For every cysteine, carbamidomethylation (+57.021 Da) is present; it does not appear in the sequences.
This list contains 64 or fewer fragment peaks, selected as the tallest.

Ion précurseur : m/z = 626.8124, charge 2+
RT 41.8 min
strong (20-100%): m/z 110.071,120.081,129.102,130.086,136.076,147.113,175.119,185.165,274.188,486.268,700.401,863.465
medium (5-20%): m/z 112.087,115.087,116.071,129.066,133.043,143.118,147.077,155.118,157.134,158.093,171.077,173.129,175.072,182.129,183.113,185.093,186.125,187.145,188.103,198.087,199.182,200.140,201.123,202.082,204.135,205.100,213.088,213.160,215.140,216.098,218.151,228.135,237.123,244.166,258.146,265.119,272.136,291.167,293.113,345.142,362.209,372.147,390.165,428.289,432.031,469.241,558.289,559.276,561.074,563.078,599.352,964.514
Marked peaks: y1 +R 175.12, y2 +V 274.19, y4 +PD 486.27, y5 +L 599.35, y6 +T 700.40, y7 +Y 863.47, y8 +T 964.51, b2 +SS 175.07, b4 +NT 390.17, y1-NH3 158.09, y4-NH3 469.24, a2 147.08, internal PD-CO 185.09, internal TL-CO 187.15, internal NT-CO 188.10, internal NT-H2O 198.09, internal SN 202.08, internal PD 213.09, internal TL 215.14, internal NT 216.10, internal TY-CO 237.12, internal TY 265.12, immonium R-NH3 112.09, immonium Y 136.08
Best hit: SSNTYTLPDVR (prob. 0.99)
Chemical formula: C53H85N15O20
Theoretical neutral mass: 1251.6095 Da
Mass error: +0.6 ppm
Intensity explained: 52%
Bond coverage: 8 of 10
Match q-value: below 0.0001
Order taken from the database: P8-D9

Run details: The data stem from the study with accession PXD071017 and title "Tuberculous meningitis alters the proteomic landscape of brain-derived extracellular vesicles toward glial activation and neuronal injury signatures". Sample source (organism): Oryctolagus cuniculus. Experimental condition: material: brain-derived extracellular vesicles. The peptides come from proteins digested with trypsin. Acquired on Orbitrap Exploris 240.